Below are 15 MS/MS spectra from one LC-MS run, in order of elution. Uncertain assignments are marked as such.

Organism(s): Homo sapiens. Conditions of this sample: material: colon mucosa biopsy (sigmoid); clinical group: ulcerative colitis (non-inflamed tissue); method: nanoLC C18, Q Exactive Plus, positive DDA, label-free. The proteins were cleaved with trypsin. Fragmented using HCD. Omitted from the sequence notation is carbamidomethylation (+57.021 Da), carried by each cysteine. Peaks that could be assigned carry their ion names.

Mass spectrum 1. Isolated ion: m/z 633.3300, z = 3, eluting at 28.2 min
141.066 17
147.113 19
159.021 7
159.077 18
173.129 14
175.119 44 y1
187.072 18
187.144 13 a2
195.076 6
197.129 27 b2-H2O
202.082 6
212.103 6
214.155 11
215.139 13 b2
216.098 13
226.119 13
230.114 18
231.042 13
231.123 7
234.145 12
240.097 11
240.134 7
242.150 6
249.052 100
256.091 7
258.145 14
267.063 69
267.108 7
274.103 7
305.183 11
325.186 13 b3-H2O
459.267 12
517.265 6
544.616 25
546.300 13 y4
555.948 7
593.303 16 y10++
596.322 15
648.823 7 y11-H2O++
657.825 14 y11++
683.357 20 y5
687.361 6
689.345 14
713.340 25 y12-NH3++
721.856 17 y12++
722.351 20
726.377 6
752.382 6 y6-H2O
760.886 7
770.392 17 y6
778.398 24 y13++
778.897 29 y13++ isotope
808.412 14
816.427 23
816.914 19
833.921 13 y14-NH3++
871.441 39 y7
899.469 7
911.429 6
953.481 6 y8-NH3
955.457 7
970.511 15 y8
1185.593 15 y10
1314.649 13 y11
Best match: LTQIQESQVTSHNKER
Reliability: confident
Competing matches: none
Taxon: Homo sapiens
Measured neutral mass: 1896.968 Da
Residues the ladder does not order: L1-T2, S7-Q8, N13-E15

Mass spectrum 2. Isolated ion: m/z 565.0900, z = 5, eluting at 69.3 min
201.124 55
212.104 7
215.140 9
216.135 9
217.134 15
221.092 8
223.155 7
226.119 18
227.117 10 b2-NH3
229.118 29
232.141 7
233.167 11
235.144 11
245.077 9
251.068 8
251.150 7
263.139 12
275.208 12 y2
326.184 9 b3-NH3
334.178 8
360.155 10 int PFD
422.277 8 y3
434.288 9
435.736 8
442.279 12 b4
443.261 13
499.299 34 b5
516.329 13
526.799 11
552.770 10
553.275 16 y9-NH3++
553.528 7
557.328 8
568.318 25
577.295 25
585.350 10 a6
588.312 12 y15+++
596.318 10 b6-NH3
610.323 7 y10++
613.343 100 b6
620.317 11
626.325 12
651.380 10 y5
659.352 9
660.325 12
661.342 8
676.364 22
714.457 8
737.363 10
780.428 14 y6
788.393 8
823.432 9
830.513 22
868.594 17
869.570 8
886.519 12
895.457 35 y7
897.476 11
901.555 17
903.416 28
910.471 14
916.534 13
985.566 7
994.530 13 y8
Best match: SRVVGNPFDSKTEQGPQVDETQFKK
Reliability: fairly confident
Competing matches: none
Taxon: Homo sapiens
Measured neutral mass: 2820.414 Da
Residues the ladder does not order: S1-V4, P7-S10, K11-G15, P16-Q17, T21-Q22

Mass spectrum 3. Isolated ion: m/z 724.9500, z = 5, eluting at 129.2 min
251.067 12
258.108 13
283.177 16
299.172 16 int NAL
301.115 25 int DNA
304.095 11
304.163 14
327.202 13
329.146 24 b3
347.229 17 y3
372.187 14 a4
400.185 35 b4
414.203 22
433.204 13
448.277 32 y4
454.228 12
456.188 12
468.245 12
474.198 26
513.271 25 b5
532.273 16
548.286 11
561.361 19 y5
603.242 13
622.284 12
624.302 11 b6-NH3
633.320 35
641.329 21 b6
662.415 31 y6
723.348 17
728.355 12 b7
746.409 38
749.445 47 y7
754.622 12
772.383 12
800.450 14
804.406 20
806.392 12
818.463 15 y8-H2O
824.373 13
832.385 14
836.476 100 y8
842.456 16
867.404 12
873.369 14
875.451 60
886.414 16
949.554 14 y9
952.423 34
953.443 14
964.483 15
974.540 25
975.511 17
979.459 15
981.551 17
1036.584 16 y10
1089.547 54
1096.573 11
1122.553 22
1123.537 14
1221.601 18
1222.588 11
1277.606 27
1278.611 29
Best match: VDNALQSGNSQESVTEQDSKDSTYSLSSTLTLSK at M+1
Reliability: fairly confident
Competing matches: none
Measured neutral mass: 3619.714 Da (M+1 peak)
Residues the ladder does not order: V1-N3, G8-Y24, L32-K34

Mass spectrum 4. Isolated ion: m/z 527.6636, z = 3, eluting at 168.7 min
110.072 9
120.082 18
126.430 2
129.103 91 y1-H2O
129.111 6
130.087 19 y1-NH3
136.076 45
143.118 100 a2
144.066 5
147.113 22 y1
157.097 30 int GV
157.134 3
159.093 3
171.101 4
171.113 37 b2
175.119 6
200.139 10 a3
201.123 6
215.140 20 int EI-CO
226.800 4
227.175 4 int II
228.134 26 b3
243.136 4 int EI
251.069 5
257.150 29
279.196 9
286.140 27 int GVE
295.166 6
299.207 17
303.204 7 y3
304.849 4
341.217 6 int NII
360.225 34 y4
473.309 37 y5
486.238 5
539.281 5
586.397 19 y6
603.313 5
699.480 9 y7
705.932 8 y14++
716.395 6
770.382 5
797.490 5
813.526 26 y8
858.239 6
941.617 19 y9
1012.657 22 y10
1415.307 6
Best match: GLGVEIAKNIILGGVK
Reliability: confident
Competing matches: none
Taxon: Homo sapiens
Measured neutral mass: 1579.969 Da
Residues the ladder does not order: G1-L2, V4-I6, G14-V15

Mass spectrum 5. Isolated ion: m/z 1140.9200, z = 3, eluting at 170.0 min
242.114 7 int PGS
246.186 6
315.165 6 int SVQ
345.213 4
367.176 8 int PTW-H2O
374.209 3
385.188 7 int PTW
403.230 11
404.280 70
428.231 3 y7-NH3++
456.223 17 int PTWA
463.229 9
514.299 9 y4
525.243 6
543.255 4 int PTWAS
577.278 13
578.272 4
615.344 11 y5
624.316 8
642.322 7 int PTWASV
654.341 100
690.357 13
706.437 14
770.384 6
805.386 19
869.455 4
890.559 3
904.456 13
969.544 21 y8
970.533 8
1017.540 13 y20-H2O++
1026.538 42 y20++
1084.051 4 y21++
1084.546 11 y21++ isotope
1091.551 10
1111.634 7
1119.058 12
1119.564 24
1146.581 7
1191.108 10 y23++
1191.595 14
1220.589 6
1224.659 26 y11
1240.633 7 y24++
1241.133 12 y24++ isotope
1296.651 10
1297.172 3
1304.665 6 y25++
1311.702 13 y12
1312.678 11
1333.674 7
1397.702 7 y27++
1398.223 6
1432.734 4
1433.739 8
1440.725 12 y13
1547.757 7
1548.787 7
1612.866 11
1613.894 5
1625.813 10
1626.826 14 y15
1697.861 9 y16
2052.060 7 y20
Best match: AVPTWASVQVVDDPGSLASVESPGTPKETPIER at M+1
Reliability: fairly confident
Competing matches: none
Taxon: Homo sapiens
Measured neutral mass: 3419.738 Da (M+1 peak)
Residues the ladder does not order: A1-A6, S7-V8, V11-D12, P14-L17, S19-V20, P23-T25, P26-E28, P30-R33

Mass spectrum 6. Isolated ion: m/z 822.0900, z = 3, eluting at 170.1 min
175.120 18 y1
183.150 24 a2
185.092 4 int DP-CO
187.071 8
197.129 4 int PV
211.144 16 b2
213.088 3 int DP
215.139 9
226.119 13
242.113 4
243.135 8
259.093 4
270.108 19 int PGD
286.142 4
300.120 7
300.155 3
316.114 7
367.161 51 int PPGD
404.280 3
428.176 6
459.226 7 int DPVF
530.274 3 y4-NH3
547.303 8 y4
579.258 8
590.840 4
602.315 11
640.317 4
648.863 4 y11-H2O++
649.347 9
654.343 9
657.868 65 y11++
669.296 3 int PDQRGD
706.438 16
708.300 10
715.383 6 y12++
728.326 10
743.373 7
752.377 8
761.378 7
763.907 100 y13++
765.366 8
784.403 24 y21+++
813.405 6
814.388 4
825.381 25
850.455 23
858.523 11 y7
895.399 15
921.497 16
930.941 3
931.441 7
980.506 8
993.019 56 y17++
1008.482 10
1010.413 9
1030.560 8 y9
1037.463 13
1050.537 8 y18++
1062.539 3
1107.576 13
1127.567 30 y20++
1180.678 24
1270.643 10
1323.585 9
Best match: IPPGDPVFDPDQRGDVVLPFQR
Reliability: fairly confident
Competing matches: none
Taxon: Homo sapiens
Measured neutral mass: 2463.248 Da
Residues the ladder does not order: P3-G4, P6-D9, Q12-R13, G14-D15, V16-L18, P19-Q21

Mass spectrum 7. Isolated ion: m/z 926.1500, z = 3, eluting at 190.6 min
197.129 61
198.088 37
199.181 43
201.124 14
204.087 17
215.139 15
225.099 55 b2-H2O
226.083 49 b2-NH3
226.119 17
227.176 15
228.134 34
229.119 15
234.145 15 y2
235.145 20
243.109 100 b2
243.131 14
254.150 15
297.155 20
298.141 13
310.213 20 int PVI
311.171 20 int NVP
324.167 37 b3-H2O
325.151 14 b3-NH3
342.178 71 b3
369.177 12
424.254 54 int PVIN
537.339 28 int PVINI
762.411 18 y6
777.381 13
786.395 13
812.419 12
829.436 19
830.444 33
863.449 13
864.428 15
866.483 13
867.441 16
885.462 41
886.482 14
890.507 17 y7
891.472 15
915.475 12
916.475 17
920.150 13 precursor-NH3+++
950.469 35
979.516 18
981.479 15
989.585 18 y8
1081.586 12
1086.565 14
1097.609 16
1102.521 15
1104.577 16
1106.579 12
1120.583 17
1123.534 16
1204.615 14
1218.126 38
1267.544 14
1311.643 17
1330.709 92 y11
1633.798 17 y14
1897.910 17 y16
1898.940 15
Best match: QNVPVINITYDSTPEDVKTWLQSK at M+1
Reliability: leaning
Competing matches: QNVPVIN(+0.98)ITYDSTPEDVKTWLQSK - doubtful
The 1 Da shift has two readings: isotope or deamidation.
Taxon: Homo sapiens
Measured neutral mass: 2775.428 Da (M+1 peak)

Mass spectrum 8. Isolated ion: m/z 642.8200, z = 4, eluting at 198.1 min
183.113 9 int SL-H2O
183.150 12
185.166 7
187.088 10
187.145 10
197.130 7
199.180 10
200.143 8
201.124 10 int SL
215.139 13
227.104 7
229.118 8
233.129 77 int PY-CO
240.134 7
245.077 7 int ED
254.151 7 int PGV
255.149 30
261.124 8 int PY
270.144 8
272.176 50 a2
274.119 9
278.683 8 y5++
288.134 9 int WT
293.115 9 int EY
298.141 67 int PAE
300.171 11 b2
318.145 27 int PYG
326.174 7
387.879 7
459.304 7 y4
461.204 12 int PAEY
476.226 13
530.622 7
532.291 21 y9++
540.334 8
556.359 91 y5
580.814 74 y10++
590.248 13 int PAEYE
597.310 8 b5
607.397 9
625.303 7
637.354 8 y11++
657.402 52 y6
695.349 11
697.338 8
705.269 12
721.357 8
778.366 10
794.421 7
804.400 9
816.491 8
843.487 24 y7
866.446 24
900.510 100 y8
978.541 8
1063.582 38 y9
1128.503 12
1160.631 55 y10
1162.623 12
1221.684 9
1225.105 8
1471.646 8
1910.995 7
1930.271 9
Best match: WLPAEYEDGFSLPYGWTPGVKR
Reliability: fairly confident
Competing matches: none
Taxon: Homo sapiens
Measured neutral mass: 2567.251 Da
Residues the ladder does not order: W1-L2, P3-E5, Y6-S11, G19-R22

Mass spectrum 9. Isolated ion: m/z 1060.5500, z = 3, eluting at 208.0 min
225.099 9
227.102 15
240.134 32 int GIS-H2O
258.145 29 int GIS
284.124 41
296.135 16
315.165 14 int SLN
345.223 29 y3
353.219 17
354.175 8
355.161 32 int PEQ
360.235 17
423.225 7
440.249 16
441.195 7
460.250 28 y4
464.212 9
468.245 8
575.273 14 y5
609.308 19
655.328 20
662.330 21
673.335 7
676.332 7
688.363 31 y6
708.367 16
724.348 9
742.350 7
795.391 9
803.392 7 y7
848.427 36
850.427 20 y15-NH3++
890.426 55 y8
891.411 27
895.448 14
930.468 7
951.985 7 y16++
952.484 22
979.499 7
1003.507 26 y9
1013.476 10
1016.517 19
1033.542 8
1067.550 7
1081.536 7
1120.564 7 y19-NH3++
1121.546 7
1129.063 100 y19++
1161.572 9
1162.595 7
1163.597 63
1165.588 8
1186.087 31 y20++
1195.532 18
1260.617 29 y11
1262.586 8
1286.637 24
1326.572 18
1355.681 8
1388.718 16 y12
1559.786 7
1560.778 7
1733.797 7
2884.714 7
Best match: PGRKGISLNPEQWSQLKEQISDIDDAVR
Reliability: fairly confident
Competing matches: none
Taxon: Homo sapiens
Measured neutral mass: 3178.628 Da
Residues the ladder does not order: P1-L8, P10-Q12, W13-L16, E18-Q19, A26-R28

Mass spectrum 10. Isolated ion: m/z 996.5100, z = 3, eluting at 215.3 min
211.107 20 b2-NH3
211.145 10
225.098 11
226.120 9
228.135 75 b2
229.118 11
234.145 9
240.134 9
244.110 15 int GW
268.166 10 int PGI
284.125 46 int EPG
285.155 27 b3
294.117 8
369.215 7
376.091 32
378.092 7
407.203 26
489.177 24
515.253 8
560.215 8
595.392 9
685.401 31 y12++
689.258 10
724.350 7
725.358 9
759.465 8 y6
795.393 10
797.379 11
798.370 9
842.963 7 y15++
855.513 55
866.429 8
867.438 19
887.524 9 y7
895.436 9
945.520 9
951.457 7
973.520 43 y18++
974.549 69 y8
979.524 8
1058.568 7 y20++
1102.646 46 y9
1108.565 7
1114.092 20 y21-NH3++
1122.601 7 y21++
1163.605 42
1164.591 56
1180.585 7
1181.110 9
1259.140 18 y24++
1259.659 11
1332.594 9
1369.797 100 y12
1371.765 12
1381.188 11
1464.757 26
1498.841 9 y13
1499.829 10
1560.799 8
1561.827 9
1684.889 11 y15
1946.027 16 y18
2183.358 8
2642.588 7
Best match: NIGWGTDQGIGGFGEEPGIKSQLMNLIR
Reliability: fairly confident
Competing matches: none
Taxon: Homo sapiens
Measured neutral mass: 2986.508 Da
Residues the ladder does not order: N1-I2, G5-D7, G9-I10, G11-F13, G14-E15, P17-I19, L23-R28

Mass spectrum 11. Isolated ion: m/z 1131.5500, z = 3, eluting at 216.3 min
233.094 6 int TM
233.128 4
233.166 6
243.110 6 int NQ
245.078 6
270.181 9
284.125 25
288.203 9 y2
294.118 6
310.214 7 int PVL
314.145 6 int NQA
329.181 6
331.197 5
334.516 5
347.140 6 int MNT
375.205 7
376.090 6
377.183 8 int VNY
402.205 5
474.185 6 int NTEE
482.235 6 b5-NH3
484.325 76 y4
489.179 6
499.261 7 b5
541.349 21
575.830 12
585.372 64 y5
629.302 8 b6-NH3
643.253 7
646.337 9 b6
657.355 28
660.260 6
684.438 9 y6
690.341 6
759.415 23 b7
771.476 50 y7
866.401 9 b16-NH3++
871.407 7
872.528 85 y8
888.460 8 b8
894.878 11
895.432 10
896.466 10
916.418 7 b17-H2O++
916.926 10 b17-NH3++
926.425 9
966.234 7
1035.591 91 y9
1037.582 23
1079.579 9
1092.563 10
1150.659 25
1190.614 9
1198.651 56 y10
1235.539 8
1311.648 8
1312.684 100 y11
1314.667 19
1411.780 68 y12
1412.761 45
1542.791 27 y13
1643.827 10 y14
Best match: GKNQAFIEMNTEEAANTMVNYYTSVTPVLR at M+1
Reliability: leaning
Competing matches: GKNQAFIEMN(+0.98)TEEAANTMVNYYTSVTPVLR - doubtful; GKNQAFIEMNTEEAAN(+0.98)TMVNYYTSVTPVLR - doubtful
Taxon: Homo sapiens
Measured neutral mass: 3391.628 Da (M+1 peak)

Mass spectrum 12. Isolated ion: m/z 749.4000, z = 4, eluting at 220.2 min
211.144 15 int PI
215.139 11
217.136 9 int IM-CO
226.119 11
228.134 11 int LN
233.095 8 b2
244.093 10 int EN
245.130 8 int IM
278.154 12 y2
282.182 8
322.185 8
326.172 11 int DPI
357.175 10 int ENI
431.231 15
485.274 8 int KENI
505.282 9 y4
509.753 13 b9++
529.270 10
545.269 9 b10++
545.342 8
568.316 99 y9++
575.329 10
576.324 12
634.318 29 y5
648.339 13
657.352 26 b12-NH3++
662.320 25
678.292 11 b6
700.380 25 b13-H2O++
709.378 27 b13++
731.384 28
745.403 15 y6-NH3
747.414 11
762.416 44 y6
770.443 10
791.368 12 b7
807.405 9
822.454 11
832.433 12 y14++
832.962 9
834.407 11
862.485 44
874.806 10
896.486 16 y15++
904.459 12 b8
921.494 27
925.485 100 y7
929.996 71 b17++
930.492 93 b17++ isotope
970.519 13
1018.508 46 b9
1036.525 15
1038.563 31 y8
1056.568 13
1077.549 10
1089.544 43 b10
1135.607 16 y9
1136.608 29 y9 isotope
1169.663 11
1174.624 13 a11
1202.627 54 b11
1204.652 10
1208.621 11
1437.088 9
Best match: TMSSRDLLNALKSVINDPIYKENIMK at M+1
Reliability: fairly confident
Competing matches: none
Taxon: Homo sapiens
Measured neutral mass: 2993.571 Da (M+1 peak)
Residues the ladder does not order: T1-M2, S3-D6, V14-D17, N23-I24, M25-K26

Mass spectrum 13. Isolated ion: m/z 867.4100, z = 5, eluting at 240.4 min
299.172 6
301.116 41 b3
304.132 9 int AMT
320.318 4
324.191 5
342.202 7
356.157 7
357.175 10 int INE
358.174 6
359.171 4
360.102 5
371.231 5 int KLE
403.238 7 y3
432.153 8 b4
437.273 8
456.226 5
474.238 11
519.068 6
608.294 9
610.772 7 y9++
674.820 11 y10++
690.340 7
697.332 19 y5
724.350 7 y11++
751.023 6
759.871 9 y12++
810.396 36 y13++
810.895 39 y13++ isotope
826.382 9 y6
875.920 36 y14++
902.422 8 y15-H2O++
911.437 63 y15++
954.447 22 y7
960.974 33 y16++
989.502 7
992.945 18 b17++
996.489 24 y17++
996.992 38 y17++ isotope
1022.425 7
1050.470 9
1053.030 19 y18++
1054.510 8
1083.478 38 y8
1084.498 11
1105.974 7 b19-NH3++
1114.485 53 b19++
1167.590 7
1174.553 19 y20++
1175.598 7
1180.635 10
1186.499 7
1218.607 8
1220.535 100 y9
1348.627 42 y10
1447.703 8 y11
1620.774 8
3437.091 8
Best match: GQDMETEAHQNKLEEMINELAVAMTAVKHEQEYMEVR at M+1
Reliability: fairly confident
Competing matches: none
Taxon: Homo sapiens
Measured neutral mass: 4332.014 Da (M+1 peak)
Residues the ladder does not order: G1-D3, E5-I17, N18-E19, Y33-M34, E35-R37

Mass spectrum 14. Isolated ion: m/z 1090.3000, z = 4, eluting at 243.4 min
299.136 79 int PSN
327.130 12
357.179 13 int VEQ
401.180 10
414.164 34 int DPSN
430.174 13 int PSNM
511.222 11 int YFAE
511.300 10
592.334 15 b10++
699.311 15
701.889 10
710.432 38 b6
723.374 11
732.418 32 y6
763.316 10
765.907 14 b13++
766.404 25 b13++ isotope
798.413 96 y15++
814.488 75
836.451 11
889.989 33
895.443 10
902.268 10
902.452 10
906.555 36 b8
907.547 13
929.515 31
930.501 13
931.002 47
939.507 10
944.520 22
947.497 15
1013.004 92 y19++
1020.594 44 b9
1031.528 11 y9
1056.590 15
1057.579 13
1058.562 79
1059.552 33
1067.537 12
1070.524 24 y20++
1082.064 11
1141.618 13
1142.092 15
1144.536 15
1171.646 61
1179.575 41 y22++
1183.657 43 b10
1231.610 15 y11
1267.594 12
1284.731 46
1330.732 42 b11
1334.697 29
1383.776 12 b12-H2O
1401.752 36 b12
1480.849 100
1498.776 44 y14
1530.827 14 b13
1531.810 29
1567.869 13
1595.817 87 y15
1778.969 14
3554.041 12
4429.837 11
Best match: LVLNRNPVNYFAEVEQIAFDPSNMPPGIEASPDKMLQGR at M+1
Reliability: leaning
Competing matches: LVLNRNPVNYFAEVEQ(+0.98)IAFDPSNMPPGIEASPDKMLQGR - doubtful
The 1 Da shift has two readings: isotope or deamidation.
Taxon: Homo sapiens
Measured neutral mass: 4357.171 Da (M+1 peak)

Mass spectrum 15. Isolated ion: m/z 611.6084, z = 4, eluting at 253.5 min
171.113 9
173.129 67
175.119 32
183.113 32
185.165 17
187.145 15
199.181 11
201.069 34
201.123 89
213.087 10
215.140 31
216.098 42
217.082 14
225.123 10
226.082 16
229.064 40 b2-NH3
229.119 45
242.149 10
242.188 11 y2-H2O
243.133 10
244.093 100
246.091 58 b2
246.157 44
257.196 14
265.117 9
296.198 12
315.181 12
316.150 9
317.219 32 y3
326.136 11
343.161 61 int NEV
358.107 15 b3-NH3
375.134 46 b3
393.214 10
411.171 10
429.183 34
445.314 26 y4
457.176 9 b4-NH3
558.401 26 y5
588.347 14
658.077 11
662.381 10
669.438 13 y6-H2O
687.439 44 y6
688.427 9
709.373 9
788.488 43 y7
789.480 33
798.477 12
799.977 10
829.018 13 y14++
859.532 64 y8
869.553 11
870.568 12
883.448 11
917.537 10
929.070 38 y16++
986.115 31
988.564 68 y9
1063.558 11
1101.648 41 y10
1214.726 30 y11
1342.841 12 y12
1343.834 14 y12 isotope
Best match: MNEVISLWKKLLEATELKGIK
Reliability: confident
Competing matches: none
Taxon: Homo sapiens
Measured neutral mass: 2442.404 Da
Residues the ladder does not order: M1-N2, V4-I5, S6-L7, W8-K9, G19-K21